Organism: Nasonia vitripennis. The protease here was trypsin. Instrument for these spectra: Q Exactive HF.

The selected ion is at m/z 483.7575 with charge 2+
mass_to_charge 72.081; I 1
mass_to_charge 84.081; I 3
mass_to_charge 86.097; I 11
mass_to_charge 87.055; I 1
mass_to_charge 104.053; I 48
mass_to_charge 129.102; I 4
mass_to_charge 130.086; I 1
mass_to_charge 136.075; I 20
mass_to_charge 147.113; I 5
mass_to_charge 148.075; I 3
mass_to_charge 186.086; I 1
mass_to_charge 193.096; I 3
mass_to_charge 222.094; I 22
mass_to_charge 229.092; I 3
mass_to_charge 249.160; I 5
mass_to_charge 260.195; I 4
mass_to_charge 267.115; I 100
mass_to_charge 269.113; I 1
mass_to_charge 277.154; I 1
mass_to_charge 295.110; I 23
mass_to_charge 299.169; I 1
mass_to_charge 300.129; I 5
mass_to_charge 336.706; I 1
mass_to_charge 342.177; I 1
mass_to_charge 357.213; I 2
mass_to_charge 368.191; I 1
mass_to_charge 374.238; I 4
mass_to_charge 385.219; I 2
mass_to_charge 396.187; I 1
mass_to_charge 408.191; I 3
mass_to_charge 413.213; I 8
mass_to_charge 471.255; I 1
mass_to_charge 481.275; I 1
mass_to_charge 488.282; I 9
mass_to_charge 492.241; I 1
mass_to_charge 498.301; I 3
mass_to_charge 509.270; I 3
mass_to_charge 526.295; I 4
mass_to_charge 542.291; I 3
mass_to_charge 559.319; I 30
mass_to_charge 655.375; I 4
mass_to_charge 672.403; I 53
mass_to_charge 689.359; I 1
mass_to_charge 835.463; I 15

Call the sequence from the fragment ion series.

The neutral mass of the precursor (m/z 483.7575, 2+) is 965.500 Da.

The y series is read from the C-terminus and starts from water plus a proton (19.018):
y1 147.113: +128.095 = K
y2 260.195: +113.082 = L/I
y3 374.238: +114.043 = N
y4 488.282: +114.044 = N
y5 559.319: +71.037 = A
y6 672.403: +113.084 = L/I
y7 835.463: +163.060 = Y
From the last y ion to the whole peptide (MH+): 131.04 = M

b fragments, read from the N-terminus, starting with one proton (1.007):
b2 295.110: +294.103 = possibly F + M(+15.99), or M + Y (order not shown)
b3 408.191: +113.081 = L/I

The sequence assigned to this spectrum is MYLANNLK, and its computed mass is 965.500 Da. Caveat: nothing in these steps tells L from I.

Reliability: secure
What each peak is: 84.081 -> imm. K-17 | 86.097 -> imm. L/I | 87.055 -> imm. N | 104.053 -> imm. M | 129.102 -> y(1)-18 | 130.086 -> y(1)-17 | 136.075 -> imm. Y | 147.113 -> y(1) | 186.086 -> internal AN | 229.092 -> internal NN | 249.160 -> internal YL-28 | 260.195 -> y(2) | 267.115 -> a(2) | 277.154 -> internal YL | 295.110 -> b(2) | 299.169 -> internal LAN | 300.129 -> internal ANN | 336.706 -> y(6)^2 | 342.177 -> internal NNL | 357.213 -> y(3)-17 | 374.238 -> y(3) | 408.191 -> b(3) | 413.213 -> internal LANN | 471.255 -> y(4)-17 | 488.282 -> y(4) | 542.291 -> y(5)-17 | 559.319 -> y(5) | 655.375 -> y(6)-17 | 672.403 -> y(6) | 835.463 -> y(7)